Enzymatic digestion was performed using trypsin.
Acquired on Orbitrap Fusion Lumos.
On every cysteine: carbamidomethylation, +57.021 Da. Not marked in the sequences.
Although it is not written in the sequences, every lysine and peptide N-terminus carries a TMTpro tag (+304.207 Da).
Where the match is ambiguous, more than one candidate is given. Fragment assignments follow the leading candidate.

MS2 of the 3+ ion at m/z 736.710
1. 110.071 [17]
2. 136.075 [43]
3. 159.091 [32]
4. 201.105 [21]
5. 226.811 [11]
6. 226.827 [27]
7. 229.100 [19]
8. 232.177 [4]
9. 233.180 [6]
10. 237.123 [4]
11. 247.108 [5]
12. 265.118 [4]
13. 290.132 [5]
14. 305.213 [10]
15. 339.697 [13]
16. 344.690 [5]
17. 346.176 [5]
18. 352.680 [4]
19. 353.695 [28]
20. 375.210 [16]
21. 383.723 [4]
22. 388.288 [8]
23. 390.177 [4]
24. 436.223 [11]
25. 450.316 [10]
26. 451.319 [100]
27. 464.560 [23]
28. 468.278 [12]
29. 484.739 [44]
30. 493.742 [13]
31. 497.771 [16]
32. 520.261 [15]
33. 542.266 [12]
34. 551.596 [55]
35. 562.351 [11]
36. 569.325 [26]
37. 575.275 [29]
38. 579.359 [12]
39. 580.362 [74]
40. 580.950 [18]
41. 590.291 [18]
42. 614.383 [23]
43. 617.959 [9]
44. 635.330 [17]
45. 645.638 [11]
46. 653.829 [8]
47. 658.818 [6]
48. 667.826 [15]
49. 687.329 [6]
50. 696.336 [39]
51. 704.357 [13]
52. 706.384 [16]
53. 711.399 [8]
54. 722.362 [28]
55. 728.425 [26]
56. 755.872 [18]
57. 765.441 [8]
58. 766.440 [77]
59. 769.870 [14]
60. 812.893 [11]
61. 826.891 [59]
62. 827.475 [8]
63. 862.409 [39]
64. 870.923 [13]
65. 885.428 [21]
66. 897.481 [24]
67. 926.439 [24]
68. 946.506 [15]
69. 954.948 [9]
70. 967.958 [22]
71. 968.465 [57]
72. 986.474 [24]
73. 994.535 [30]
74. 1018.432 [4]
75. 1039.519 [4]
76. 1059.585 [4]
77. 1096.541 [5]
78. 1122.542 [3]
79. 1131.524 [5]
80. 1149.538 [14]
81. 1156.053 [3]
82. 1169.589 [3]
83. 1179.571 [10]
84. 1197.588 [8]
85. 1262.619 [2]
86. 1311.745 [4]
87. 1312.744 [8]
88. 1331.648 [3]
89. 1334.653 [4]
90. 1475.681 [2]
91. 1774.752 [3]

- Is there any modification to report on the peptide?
  No, none.

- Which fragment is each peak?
  451.319  y1 +K
614.383  y2 +Y
728.425  y3 +N
946.506  y5 +SM
1059.585  y6 +I
635.330  b3 +SQD
722.362  b4 +S
885.428  b5 +Y
986.474  b6 +T
1149.538  b7 +Y
1262.619  b8 +I
711.399  y3-NH3
704.357  b4-H2O
968.465  b6-H2O
1131.524  b7-H2O
1331.648  b9-H2O
136.075  immonium Y
305.213  intact tag

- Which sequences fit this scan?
  1. SQDSYTYISMNYK	very high
Likely also present: YTHFDAGTHGFNAQTPMWEK (4+, m/z 737.37): b2 569.325, y2 580.362, b3 706.384, y3 766.440, y4 897.481, y5 994.535, b6 1039.519, b7 1096.541, b8 1197.588